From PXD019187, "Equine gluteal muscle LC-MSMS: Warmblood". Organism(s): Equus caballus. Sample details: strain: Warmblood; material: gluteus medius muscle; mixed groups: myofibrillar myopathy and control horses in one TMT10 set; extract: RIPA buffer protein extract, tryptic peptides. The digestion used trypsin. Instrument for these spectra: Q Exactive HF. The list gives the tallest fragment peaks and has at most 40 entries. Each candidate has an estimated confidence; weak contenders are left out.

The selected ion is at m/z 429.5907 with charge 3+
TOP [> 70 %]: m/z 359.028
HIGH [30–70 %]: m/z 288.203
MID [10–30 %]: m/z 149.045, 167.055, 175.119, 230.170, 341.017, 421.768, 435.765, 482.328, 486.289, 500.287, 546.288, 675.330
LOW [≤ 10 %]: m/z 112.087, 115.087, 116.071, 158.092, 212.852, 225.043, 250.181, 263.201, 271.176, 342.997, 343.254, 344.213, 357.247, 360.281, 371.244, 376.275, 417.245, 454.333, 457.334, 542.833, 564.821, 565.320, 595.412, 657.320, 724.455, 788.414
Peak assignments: imm R-NH3 at 112.087; y_1-NH3 at 158.092; y_1 at 175.119; whole tag at 230.170; b_2++ at 250.181; y_2-NH3 at 271.176; y_2 at 288.203; b_1 at 343.254; b_4++ at 371.244; y_3 at 417.245; b_5++ at 435.765; b_2-NH3 at 482.328; b_6++ at 500.287; y_4 at 546.288; b_3-NH3 at 595.412; y_5-H2O at 657.320; y_5 at 675.330; b_4-NH3 at 724.455; y_6 at 788.414
Proposed sequence: [TMT6plex]-LRIEEEIR - 0.99
Formula: C53[13C]4H100N15[15N]O17 | Calculated monoisotopic mass: 1285.7557 Da | Precursor error: -4.2 ppm | Share of listed intensity explained: 45% | Backbone bonds with an ion: 7 of 7 | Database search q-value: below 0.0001 | Taxon: Equus caballus | Observed mass: 1285.750 Da